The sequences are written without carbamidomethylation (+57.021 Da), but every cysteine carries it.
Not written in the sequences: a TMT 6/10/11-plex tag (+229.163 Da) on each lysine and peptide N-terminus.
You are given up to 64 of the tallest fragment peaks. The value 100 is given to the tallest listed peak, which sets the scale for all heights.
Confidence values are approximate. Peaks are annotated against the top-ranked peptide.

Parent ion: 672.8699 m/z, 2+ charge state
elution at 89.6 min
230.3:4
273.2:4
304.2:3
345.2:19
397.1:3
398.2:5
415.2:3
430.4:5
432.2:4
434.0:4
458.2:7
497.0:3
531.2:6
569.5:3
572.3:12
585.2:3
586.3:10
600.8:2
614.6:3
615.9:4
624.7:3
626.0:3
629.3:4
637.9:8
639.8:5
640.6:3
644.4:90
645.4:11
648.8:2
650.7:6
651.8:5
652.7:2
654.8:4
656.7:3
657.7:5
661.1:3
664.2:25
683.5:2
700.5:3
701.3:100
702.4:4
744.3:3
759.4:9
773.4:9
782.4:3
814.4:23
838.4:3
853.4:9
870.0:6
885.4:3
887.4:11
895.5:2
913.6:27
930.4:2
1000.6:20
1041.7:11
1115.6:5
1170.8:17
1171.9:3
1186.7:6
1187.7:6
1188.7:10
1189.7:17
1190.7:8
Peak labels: {"b4+": 701.3, "y5+": 644.4, "b6+": 913.6, "p-H2O++": 664.2, "b5+": 814.4, "y8+": 1000.6, "b1+": 345.2, "b8+": 1170.8, "b7+": 1041.7, "y5+ 13C": 645.4, "y7+": 887.4, "b3+": 586.3, "y6+": 759.4, "b2+": 458.2, "y4+": 531.2, "a2+": 430.4, "y3+": 432.2, "b4+ 13C": 702.4, "y3-NH3+": 415.2, "y2+": 304.2, "b8+ 13C": 1171.9, "b6-H2O+": 895.5}
Sequence: DIQDIVQER
Probability: 0.99
Other contenders: none in contention
PTMs: only the fixed ones
Theoretical neutral mass: 1343.7248 Da
Explained intensity: 67%
Backbone bonds with an ion: 8 of 8
From protein: Protein transport protein SEC23 (PAPYR_9636, A0ABQ8UF08)
Protein positions: 623-631

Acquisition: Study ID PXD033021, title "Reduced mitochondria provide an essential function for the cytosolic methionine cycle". Sample source (organism): Paratrimastix pyriformis. Conditions of this sample: material: cells; tmt channels: differential centrifugation subcellular fractions (LOPIT). Enzymatic digestion was performed using trypsin. Instrument: Orbitrap Fusion (fragmentation by CID). Expect fragment mass errors of up to 0.5 m/z.